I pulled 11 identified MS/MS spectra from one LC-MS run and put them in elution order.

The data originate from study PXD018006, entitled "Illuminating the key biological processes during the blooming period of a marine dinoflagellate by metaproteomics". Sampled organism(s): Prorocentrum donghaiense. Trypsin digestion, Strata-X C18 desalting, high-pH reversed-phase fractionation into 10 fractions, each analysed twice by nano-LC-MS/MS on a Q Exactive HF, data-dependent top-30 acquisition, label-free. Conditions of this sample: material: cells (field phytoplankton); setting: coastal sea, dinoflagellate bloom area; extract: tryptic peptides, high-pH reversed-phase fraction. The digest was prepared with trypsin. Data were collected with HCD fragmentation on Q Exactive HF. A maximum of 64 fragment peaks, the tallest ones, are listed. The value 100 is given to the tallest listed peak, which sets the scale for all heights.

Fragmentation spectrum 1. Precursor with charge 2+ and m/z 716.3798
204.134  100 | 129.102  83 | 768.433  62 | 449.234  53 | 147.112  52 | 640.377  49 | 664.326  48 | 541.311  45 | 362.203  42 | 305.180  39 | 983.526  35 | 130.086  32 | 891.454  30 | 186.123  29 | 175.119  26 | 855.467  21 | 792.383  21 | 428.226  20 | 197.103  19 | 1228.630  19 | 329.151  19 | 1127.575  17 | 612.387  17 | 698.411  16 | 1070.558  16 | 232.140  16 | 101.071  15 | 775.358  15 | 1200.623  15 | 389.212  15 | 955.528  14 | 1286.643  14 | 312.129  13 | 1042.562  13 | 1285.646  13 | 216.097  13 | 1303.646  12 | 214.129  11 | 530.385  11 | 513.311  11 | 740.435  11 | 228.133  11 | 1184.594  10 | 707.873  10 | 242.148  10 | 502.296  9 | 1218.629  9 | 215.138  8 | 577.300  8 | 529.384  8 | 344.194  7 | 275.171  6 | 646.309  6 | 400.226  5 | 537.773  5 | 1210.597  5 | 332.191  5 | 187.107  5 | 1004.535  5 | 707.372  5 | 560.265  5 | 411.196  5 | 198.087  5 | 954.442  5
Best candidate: GRDVIVQSQSGTGK
Confidence: confident
Fragment ions: 204.134: y2 | 129.102: y1-H2O | 768.433: b7 | 449.234: y5 | 147.112: y1 | 640.377: b6 | 664.326: y7 | 541.311: b5 | 362.203: y4 | 305.180: y3 | 983.526: b9 | 130.086: y1-NH3 | 891.454: y9 | 186.123: y2-H2O | 855.467: b8 | 792.383: y8 | 428.226: b4 | 197.103: b2-NH3 | 1228.630: b12 | 329.151: b3 | 1127.575: b11 | 1070.558: b10 | 101.071: Q immonium | 775.358: y8-NH3 | 1200.623: y12-H2O | 955.528: a9 | 1286.643: b13 M+1 | 312.129: b3-NH3 | 1042.562: a10 | 1285.646: b13 | 216.097: QS internal | 214.129: b2 | 513.311: a5 | 740.435: a7 | 228.133: VQ internal | 707.873: parent-NH3(2+) | 1218.629: y12 | 577.300: y6 | 344.194: y4-H2O | 646.309: y7-H2O | 187.107: y2-NH3 | 1004.535: y10 | 707.372: parent-H2O(2+) | 560.265: y6-NH3 | 411.196: b4-NH3 | 198.087: QS-H2O internal

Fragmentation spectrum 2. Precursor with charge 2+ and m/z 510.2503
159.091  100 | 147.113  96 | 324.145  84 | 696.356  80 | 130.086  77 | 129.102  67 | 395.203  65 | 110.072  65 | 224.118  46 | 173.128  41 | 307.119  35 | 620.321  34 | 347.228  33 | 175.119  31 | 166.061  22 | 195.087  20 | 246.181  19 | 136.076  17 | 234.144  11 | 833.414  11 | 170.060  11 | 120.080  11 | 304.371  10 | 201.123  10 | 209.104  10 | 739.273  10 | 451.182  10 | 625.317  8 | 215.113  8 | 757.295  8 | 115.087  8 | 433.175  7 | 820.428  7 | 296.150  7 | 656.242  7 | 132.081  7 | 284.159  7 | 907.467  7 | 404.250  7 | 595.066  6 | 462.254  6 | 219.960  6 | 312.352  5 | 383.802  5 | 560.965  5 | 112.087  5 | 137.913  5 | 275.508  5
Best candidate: WHAYDTVK
Confidence: confident
Fragment ions: 159.091: W immonium | 147.113: y1 | 324.145: b2 | 696.356: y6 | 130.086: y1-NH3 | 129.102: y1-H2O | 110.072: H immonium | 173.128: TV-CO internal | 347.228: y3 | 246.181: y2 | 136.076: Y immonium | 833.414: y7 | 201.123: TV internal | 209.104: HA internal | 451.182: AYDT internal | 625.317: y5 | 296.150: a2 | 462.254: y4

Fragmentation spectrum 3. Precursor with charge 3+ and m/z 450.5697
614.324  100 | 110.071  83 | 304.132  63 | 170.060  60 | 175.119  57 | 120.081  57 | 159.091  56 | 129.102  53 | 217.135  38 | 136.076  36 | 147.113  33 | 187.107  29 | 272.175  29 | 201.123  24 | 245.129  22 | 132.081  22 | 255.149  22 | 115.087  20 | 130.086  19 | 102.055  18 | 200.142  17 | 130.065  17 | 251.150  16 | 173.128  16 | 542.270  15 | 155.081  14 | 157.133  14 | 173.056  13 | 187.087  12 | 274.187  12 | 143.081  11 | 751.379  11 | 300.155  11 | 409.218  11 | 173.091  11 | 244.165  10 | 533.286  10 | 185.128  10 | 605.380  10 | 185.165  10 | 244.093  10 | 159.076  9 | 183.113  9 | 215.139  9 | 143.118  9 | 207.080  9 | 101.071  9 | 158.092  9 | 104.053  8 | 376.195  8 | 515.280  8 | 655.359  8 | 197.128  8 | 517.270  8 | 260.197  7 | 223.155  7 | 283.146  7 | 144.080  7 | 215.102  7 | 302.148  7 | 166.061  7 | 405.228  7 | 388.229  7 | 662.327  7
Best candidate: WIADLHPENVR
Confidence: confident
Fragment ions: 614.324: y5 | 110.071: H immonium | 175.119: y1 | 159.091: W immonium | 272.175: a2 | 102.055: E immonium | 274.187: y2 | 751.379: y6 | 300.155: IAD internal | 158.092: y1-NH3 | 376.195: y6(2+) | 517.270: y4 | 388.229: y3

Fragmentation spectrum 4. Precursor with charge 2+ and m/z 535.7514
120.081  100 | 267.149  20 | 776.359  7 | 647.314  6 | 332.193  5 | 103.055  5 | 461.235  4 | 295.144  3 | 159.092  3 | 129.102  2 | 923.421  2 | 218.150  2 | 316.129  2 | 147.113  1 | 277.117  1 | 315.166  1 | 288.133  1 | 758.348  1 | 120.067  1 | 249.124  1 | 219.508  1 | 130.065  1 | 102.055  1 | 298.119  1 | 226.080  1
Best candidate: FFEWENAK
Confidence: confident
Fragment ions: 120.081: F immonium | 267.149: a2 | 776.359: y6 | 647.314: y5 | 332.193: y3 | 461.235: y4 | 295.144: b2 | 159.092: W immonium | 129.102: y1-H2O | 923.421: y7 | 218.150: y2 | 316.129: EW internal | 147.113: y1 | 277.117: FE internal | 315.166: y3-NH3 | 288.133: EW-CO internal | 758.348: y6-H2O | 249.124: FE-CO internal | 102.055: E immonium | 298.119: EW-H2O internal

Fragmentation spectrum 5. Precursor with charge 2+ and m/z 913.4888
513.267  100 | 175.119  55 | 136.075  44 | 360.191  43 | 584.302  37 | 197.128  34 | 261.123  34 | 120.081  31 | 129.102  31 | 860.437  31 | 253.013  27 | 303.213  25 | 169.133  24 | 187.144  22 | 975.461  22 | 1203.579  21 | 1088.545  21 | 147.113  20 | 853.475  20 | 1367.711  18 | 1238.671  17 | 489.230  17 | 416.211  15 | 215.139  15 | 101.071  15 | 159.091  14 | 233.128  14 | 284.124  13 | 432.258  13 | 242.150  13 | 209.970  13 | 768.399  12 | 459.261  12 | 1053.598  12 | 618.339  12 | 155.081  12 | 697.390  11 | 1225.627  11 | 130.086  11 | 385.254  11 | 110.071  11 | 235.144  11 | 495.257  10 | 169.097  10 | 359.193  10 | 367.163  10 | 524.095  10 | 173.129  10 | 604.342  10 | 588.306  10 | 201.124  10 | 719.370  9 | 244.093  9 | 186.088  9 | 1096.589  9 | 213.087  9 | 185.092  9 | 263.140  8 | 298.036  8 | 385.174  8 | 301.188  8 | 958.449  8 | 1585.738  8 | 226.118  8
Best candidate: VPYVEGQSIGVIAPGPDK
Confidence: confident
Fragment ions: 513.267: y5 | 136.075: Y immonium | 360.191: b3 | 584.302: y6 | 197.128: b2 | 261.123: PY internal | 129.102: y1-H2O | 169.133: a2 | 147.113: y1 | 853.475: y9 | 1367.711: y14 | 1238.671: y13 | 489.230: PYVE internal | 416.211: y4 | 101.071: Q immonium | 233.128: PY-CO internal | 459.261: b4 | 1053.598: y11 | 155.081: PG internal | 697.390: y7 | 1225.627: b12-NH3 | 130.086: y1-NH3 | 235.144: YV-CO internal | 495.257: y5-H2O | 169.097: AP internal | 359.193: y3 | 367.163: PGPD internal | 173.129: SI-CO internal | 588.306: b5 | 201.124: SI internal | 186.088: GQ internal | 213.087: PD internal | 185.092: PD-CO internal | 263.140: YV internal | 226.118: APG internal

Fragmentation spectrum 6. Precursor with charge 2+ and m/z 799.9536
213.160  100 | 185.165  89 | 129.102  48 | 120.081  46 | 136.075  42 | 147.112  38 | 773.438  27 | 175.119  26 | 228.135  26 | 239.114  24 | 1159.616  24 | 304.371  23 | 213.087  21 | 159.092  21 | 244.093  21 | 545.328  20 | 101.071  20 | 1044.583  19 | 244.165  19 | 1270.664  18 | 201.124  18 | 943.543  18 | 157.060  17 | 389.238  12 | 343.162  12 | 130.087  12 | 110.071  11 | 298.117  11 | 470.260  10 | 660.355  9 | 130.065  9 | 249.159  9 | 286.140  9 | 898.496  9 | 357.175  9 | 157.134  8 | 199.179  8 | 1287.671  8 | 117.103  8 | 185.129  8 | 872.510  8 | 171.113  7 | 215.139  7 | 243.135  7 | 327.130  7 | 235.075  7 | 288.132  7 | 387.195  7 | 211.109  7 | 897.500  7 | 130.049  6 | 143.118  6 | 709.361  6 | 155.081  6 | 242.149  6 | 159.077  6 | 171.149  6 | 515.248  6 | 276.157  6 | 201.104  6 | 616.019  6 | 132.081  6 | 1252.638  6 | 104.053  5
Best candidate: IVVQDTAVLDGVLEK
Confidence: confident
Fragment ions: 213.160: b2 | 185.165: a2 | 129.102: y1-H2O | 147.112: y1 | 773.438: y7 | 1159.616: y11 | 545.328: y5 | 101.071: Q immonium | 1044.583: y10 | 1270.664: y12-NH3 | 943.543: y9 | 389.238: y3 | 343.162: VQD internal | 130.087: y1-NH3 | 660.355: y6 | 286.140: LDG internal | 1287.671: y12 | 872.510: y8 | 276.157: y2

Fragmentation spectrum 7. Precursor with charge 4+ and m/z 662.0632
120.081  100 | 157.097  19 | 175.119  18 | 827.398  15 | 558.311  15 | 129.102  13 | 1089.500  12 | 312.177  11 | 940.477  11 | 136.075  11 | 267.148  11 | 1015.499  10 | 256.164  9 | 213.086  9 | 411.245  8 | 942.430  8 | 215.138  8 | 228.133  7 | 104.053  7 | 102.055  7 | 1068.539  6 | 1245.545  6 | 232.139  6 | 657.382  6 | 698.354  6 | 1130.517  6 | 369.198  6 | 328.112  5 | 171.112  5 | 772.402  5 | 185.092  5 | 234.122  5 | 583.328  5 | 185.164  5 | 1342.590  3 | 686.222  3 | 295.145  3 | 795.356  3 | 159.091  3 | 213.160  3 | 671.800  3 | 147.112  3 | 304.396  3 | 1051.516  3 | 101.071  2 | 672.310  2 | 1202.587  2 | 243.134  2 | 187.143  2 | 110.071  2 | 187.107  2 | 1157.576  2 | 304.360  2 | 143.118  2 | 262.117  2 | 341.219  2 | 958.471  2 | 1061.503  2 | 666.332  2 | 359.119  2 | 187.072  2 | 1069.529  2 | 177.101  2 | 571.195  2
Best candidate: FFEDKGFGFITPEDGGEDVFVHR
Confidence: fairly confident
Fragment ions: 120.081: F immonium | 175.119: y1 | 558.311: y4 | 312.177: y2 | 267.148: a2 | 1015.499: y9 | 411.245: y3 | 215.138: IT internal | 102.055: E immonium | 657.382: y5 | 1130.517: y10 | 772.402: y6 | 295.145: b2 | 187.143: IT-CO internal | 110.071: H immonium | 262.117: GFG internal | 958.471: y8 | 359.119: EDGG internal | 187.072: GE internal

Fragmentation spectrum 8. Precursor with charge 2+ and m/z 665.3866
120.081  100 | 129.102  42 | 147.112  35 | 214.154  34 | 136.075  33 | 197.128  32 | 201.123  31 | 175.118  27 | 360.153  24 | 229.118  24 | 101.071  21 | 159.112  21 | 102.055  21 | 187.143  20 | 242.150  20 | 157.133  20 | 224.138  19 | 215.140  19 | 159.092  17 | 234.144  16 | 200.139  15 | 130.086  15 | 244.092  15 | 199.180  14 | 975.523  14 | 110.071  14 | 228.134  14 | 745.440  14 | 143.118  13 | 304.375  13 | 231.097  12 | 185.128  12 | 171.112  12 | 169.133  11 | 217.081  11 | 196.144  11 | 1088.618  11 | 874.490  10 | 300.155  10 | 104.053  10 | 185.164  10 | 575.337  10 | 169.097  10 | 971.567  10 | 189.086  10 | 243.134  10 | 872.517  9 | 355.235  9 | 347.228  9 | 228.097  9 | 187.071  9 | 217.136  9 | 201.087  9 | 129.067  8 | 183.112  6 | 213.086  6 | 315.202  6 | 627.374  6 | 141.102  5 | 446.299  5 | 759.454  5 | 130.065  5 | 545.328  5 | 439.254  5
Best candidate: QLLTEAVEVLSK
Confidence: confident
Fragment ions: 129.102: y1-H2O | 147.112: y1 | 214.154: a2 | 101.071: a1 | 102.055: E immonium | 242.150: b2 | 224.138: b2-H2O | 234.144: y2 | 130.086: y1-NH3 | 975.523: y9 | 745.440: y7 | 1088.618: y10 | 874.490: y8 | 300.155: EAV internal | 575.337: y5 | 355.235: b3 | 347.228: y3 | 446.299: y4 | 439.254: b4-NH3

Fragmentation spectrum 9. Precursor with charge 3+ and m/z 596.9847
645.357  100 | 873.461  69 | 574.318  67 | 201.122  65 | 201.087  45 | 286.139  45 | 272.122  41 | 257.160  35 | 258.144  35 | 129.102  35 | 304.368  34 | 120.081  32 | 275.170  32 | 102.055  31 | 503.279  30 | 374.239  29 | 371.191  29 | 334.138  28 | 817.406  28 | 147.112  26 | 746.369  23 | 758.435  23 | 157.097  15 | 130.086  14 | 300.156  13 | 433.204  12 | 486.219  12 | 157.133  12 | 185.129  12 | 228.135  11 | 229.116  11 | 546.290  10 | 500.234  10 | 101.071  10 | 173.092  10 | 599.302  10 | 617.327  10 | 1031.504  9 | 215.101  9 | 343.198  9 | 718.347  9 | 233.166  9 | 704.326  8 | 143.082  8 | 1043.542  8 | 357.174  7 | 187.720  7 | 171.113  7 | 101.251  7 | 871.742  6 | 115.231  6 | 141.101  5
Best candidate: VGEFIAEAVDIAAEVQK
Confidence: confident
Fragment ions: 645.357: y6 | 873.461: y8 | 574.318: y5 | 201.122: DI-CO internal | 201.087: AE internal | 286.139: b3 | 272.122: AEA internal | 257.160: y2-H2O | 258.144: a3 | 129.102: a2 | 120.081: F immonium | 275.170: y2 | 102.055: E immonium | 503.279: y4 | 374.239: y3 | 371.191: AEAV internal | 334.138: GEF internal | 817.406: b8 | 147.112: y1 | 746.369: b7 | 758.435: y7 | 157.097: b2 | 130.086: y1-NH3 | 300.156: EAV internal | 433.204: b4 | 157.133: IA-CO internal | 185.129: IA internal | 228.135: VQ internal | 229.116: DI internal | 546.290: b5 | 101.071: Q immonium | 173.092: AE-CO internal | 617.327: b6 | 1031.504: b10 | 215.101: VD internal | 143.082: AA internal | 357.174: EVQ internal | 171.113: AV internal

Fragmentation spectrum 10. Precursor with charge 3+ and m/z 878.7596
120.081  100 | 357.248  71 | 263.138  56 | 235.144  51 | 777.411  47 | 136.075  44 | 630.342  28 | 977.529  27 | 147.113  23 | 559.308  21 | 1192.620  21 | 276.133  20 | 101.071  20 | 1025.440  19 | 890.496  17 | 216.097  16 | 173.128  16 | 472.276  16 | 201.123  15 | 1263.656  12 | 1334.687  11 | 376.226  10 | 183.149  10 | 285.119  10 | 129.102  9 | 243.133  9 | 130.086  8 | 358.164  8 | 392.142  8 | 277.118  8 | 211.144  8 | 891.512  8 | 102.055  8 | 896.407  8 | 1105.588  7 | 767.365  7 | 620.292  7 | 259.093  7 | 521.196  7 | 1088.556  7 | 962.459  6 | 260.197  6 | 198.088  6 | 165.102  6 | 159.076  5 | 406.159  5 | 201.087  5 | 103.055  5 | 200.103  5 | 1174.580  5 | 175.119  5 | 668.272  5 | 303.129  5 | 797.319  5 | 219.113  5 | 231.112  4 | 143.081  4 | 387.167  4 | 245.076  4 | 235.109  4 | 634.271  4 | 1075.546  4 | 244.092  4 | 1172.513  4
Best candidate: VYLEDFEEFQAASQSLFASDPLK
Confidence: confident
Fragment ions: 120.081: F immonium | 357.248: y3 | 263.138: b2 | 235.144: a2 | 777.411: y7 | 136.075: Y immonium | 630.342: y6 | 977.529: y9 | 147.113: y1 | 559.308: y5 | 1192.620: y11 | 276.133: FQ internal | 101.071: Q immonium | 1025.440: b8 | 890.496: y8 | 216.097: SQ internal | 173.128: SL-CO internal | 472.276: y4 | 201.123: SL internal | 1263.656: y12 | 1334.687: y13 | 376.226: b3 | 183.149: PL-CO internal | 285.119: SQS-H2O internal | 129.102: y1-H2O | 243.133: LE internal | 130.086: y1-NH3 | 392.142: EDF internal | 277.118: FE internal | 211.144: PL internal | 102.055: E immonium | 896.407: b7 | 1105.588: y10 | 767.365: b6 | 620.292: b5 | 259.093: EE internal | 1088.556: y10-NH3 | 260.197: y2 | 198.088: SQ-H2O internal | 159.076: AS internal | 406.159: FEE internal | 200.103: QA internal | 303.129: SQS internal | 219.113: FA internal | 143.081: AA internal | 245.076: ED internal | 1172.513: b9

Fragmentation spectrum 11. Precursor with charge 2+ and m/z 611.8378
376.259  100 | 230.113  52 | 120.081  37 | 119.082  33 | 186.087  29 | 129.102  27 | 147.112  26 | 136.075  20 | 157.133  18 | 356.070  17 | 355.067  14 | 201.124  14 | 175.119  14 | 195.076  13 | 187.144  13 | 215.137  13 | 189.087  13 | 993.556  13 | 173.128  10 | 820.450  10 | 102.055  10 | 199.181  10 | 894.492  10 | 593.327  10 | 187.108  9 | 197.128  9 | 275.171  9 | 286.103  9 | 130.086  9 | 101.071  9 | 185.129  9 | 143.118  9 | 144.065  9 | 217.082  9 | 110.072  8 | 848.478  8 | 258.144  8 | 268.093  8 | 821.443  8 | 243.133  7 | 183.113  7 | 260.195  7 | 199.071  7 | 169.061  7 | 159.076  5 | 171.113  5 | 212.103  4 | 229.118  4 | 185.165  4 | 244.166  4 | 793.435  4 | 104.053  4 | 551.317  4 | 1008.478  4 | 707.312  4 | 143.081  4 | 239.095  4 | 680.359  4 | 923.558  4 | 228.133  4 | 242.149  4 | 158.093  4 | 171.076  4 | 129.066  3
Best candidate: TQVTIEYLQK
Confidence: confident
Fragment ions: 230.113: b2 | 129.102: y1-H2O | 147.112: y1 | 136.075: Y immonium | 993.556: y8 | 102.055: E immonium | 894.492: y7 | 275.171: y2 | 130.086: y1-NH3 | 101.071: Q immonium | 258.144: y2-NH3 | 212.103: b2-H2O | 793.435: y6 | 551.317: y4 | 680.359: y5